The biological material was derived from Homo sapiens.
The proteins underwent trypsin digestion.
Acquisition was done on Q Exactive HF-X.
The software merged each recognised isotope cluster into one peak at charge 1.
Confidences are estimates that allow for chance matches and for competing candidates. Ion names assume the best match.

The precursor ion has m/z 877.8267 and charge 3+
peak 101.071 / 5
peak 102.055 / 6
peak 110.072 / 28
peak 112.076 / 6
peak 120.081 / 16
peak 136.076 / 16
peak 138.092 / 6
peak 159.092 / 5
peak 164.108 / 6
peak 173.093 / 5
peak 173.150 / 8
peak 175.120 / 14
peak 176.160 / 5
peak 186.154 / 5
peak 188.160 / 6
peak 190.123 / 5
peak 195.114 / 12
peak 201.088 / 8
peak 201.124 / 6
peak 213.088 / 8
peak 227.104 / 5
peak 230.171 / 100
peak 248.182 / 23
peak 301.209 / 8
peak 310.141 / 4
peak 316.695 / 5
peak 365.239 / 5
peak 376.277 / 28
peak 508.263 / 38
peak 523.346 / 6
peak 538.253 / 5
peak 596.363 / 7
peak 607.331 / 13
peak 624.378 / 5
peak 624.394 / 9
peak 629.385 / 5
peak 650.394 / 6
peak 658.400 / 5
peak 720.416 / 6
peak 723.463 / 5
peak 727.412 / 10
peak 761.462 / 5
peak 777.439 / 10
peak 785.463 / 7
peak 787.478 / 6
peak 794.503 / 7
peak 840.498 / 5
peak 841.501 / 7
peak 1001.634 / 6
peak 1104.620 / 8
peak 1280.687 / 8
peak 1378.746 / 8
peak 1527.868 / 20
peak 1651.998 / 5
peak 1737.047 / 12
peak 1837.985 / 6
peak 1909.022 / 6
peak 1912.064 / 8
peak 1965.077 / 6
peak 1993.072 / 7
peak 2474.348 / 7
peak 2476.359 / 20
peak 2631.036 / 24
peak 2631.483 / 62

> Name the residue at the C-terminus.
That is lysine (K).

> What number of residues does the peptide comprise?
Number of residues: 17.

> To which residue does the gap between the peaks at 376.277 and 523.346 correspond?
The spacing of 147.069 matches phenylalanine (F), whose residue mass is 147.068.

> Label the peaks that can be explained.
376.277 (y1); 523.346 (y2); 624.394 (y3); 723.463 (y4); 794.503 (y5); 1527.868 (y9); 1912.064 (y13); 508.263 (b2); 607.331 (b3); 720.416 (b4); 777.439 (b5); 1104.620 (b8); 1837.985 (b12); 1909.022 (b13); 365.239 (a1); 2631.483 (parent); 102.055 (imm E); 120.081 (imm F); 136.076 (imm Y); 230.171 (whole tag)

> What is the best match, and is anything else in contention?
[+229.1629]-YDVLGVIDSC[+57.0215]K[+229.1629]EAVTFK[+229.1629] (secure, 99%)

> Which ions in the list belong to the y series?
y1, y2, y3, y4, y5, y9 and y13.

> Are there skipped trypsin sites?
Missed after K11; count 1.

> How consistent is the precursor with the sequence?
Calculated m/z 877.8272 implies an error of -0.6 ppm.

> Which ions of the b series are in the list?
b2, b3, b4, b5, b8, b12 and b13.